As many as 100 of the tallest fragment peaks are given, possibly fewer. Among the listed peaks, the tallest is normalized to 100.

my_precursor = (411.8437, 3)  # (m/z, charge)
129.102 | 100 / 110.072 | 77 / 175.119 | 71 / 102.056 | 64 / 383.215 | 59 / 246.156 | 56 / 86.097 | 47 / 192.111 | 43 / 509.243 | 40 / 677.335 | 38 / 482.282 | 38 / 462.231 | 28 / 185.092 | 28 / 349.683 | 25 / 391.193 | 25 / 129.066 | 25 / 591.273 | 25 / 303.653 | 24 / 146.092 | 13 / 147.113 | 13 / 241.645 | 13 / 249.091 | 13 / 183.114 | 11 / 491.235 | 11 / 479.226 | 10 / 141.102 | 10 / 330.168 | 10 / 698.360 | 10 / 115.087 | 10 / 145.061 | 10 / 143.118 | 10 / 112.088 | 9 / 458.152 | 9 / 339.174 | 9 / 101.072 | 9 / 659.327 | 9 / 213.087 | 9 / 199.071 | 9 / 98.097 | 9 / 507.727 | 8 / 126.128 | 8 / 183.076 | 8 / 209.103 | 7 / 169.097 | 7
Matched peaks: 110.07 -> immonium H | 175.12 -> y1 | 102.06 -> immonium E | 383.22 -> y3 | 246.16 -> y2 | 192.11 -> y3(2+) | 482.28 -> y4 | 349.68 -> y6(2+) | 241.65 -> y4(2+) | 249.09 -> a2 | 479.23 -> y9(2+) | 698.36 -> y6 | 112.09 -> immonium R-17 | 213.09 -> b2-64
Putative peptide: M(ox)ESGDSEVHAR [99%]
Calculated monoisotopic mass: 1232.5092 Da | Backbone bonds with an ion: 6 of 10 | Protein match: Peptidylprolyl cis-trans isomerase (MXAN_0468, Q1DF35) | Location: 173-183 | Organism: Myxococcus xanthus | Observed mass: 1232.509 Da

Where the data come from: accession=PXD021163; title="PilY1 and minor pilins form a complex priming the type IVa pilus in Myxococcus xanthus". This one is from Myxococcus xanthus DK 1622. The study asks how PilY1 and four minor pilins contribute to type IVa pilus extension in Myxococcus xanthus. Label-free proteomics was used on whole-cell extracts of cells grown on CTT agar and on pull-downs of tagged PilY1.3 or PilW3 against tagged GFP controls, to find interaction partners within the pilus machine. Sample details: strain: DK1622 derivative. The peptides result from digestion with trypsin. Instrument | Q Exactive.